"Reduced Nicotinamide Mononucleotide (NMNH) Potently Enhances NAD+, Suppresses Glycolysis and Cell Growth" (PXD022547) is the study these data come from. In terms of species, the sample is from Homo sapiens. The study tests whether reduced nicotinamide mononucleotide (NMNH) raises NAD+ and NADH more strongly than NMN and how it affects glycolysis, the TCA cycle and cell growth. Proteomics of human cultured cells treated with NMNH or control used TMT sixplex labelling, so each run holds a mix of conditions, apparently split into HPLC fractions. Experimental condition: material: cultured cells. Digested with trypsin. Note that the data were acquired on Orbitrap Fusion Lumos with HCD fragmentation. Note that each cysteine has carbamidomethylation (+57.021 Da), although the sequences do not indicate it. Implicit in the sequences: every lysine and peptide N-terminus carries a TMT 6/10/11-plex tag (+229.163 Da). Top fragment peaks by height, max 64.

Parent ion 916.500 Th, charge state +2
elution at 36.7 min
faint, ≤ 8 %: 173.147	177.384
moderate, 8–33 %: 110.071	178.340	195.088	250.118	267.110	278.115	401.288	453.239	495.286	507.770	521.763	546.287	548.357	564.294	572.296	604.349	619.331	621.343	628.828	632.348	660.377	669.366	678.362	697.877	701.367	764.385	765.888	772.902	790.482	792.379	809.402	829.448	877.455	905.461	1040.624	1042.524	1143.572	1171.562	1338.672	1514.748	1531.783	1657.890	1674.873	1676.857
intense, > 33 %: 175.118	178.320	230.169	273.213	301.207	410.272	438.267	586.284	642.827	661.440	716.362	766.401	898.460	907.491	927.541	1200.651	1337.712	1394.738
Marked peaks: imm. H 110.071, y1 175.118, internal-HG 195.088, intact tag 230.169, internal-HE 267.110, a1 273.213, b1 301.207, y3 401.288, a2 410.272, b2 438.267, b6^2+ 453.239, b3 495.286, b7^2+ 521.763, y4 548.357, b8^2+ 586.284, a4 604.349, b4 632.348, b9^2+ 642.827, y5 661.440, y10^2+ 669.366, y11^2+ 697.877, b10^2+ 716.362, a5 764.385, y12^2+ 766.401, b11^2+ 772.902, y6 790.482, b5 792.379, b12^2+ 829.448, b6 905.461, precursor-H2O^2+ 907.491, y7 927.541, y8 1040.624, b7 1042.524, a8 1143.572, b8 1171.562, y9 1200.651, y10 1337.712, y11 1394.738, y12 1531.783, b12 1657.890
Match: AHGHCLHEIFLLR, 99%
Chemical formula: C80[13C]4H131N24[15N]O19S; Bonds covered: 12 of 12; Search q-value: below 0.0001; Measured neutral mass: 1830.985 Da; Order not shown by the fragments: none